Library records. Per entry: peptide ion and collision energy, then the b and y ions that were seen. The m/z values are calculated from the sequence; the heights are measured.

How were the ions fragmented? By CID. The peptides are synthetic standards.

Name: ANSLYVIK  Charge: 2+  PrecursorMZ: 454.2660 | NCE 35
147.1128 8 y(1)
186.0873 33 b(2)
260.1969 10 y(2)
273.1194 9 b(3)
318.2100 1 y(5)++
359.2653 11 y(3)
386.2034 3 b(4)
418.7475 7 y(7)++
522.3286 36 y(4)
549.2667 3 b(5)
635.4127 20 y(5)
648.3351 4 b(6)
722.4447 100 y(6)
761.4192 8 b(7)
836.4876 3 y(7)

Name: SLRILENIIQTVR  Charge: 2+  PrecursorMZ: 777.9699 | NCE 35
274.1874 4 y(2)
356.7213 1 b(6)++
357.2245 25 b(3)
365.2345 1 y(6)++
375.2350 8 y(3)
413.7427 2 b(7)++
422.2560 1 y(7)++
470.2847 11 b(8)++
470.3085 11 b(4)
503.2936 15 y(4)
526.8268 1 b(9)++
543.3193 1 y(9)++
583.3926 14 b(5)
590.8561 2 b(10)++
616.3777 26 y(5)
641.3799 4 b(11)++
677.9119 11 y(11)++
690.9141 1 b(12)++
712.4352 62 b(6)
729.4617 22 y(6)
734.4539 5 y(12)++
826.4781 34 b(7)
843.5047 100 y(7)
939.5622 47 b(8)
972.5472 51 y(8)
1052.6462 49 b(9)
1085.6313 68 y(9)
1180.7048 29 b(10)
1198.7155 64 y(10)
1281.7526 11 b(11)
1354.8165 1 y(11)
1380.8209 27 b(12)
1467.9005 1 y(12)

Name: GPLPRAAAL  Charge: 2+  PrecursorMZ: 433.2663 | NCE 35
132.1019 5 y(1)
155.0815 18 b(2)
203.1390 8 y(2)
251.1608 1 y(5)++
261.1634 1 b(5)++
268.1656 25 b(3)
274.1761 1 y(3)
296.6819 1 b(6)++
299.6872 1 y(6)++
332.2005 1 b(7)++
345.2133 1 y(4)
356.2292 9 y(7)++
365.2183 1 b(4)
367.7190 23 b(8)++
404.7556 3 y(8)++
501.3144 2 y(5)
521.3195 2 b(5)
592.3566 3 b(6)
598.3671 100 y(6)
663.3937 17 b(7)
711.4512 10 y(7)
734.4308 26 b(8)

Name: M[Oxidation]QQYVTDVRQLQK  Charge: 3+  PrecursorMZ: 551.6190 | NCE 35
275.1714 1 y(2)
276.1013 10 b(2)
336.7112 2 y(5)++
386.2454 99 y(6)++
388.2554 2 y(3)
404.1598 10 b(3)
443.7589 6 y(7)++
494.2827 30 y(8)++
516.3140 7 y(4)
543.8170 21 y(9)++
567.2231 3 b(4)
569.2715 3 b(9)++
625.3486 79 y(10)++
633.3008 4 b(10)++
666.2916 6 b(5)
672.4152 3 y(5)
689.3779 100 y(11)++
689.8428 100 b(11)++
753.4072 20 y(12)++
753.8721 20 b(12)++
767.3392 3 b(6)
771.4835 4 y(6)
882.3662 15 b(7)
886.5105 1 y(7)
981.4346 1 b(8)
987.5582 1 y(8)
1086.6266 1 y(9)
1137.5358 1 b(9)

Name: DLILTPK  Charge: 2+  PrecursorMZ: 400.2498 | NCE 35
147.1128 1 y(1)
229.1183 51 b(2)
244.1656 3 y(2)
286.1943 3 y(5)++
342.2024 44 b(3)
345.2133 17 y(3)
455.2864 9 b(4)
458.2973 72 y(4)
556.3341 2 b(5)
571.3813 100 y(5)
684.4655 1 y(6)

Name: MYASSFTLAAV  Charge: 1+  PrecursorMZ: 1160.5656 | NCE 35
366.1482 1 b(3)
453.1802 3 b(4)
474.2922 1 y(5)
540.2123 1 b(5)
621.3607 6 y(6)
687.2807 5 b(6)
708.3926 2 y(7)
788.3284 5 b(7)
795.4247 5 y(8)
866.4618 4 y(9)
901.4124 28 b(8)
972.4495 56 b(9)
1029.5251 1 y(10)
1043.4867 100 b(10)